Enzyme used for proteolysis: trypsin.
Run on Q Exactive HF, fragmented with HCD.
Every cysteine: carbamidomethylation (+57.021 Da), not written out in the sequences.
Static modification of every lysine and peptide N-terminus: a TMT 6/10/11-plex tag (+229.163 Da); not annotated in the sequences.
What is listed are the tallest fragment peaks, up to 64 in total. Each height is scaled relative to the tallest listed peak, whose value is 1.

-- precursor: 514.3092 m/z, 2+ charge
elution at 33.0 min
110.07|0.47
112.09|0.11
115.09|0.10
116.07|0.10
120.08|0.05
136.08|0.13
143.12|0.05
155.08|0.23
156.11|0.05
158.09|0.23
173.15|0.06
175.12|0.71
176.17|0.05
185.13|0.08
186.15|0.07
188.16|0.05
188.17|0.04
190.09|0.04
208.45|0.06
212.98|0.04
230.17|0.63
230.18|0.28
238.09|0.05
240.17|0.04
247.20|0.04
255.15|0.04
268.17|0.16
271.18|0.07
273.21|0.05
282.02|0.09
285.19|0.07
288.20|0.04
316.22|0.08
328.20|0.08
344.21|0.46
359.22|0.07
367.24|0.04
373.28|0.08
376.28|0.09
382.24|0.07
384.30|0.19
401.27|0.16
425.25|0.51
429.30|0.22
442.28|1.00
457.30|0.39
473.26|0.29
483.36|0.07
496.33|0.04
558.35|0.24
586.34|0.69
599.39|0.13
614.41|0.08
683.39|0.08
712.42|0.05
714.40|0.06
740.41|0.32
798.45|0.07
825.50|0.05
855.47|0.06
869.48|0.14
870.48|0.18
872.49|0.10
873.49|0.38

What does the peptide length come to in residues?
The peptide is 7 residues long.

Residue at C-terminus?
It is arginine (R).

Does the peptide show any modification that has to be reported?
No modification to report.

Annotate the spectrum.
175.12 = y1 +R | 288.20 = y2 +L | 442.28 = y4 +PG | 344.21 = b1 +N | 457.30 = b2 +L | 586.34 = b3 +E | 683.39 = b4 +P | 740.41 = b5 +G | 158.09 = y1-NH3 | 271.18 = y2-NH3 | 328.20 = y3-NH3 | 425.25 = y4-NH3 | 316.22 = a1 | 429.30 = a2 | 558.35 = a3 | 712.42 = a5 | 155.08 = internal PG | 268.17 = internal PGL | 112.09 = R-NH3 immonium | 230.17 = intact tag

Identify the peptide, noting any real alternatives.
NLEPGLR
Conf.: very high

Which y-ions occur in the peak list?
y1, y2 and y4.

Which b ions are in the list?
b1, b2, b3, b4 and b5.

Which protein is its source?
28S rRNA (uridine-N(3))-methyltransferase (SPOUT1, Q5T280), residues 220 to 226.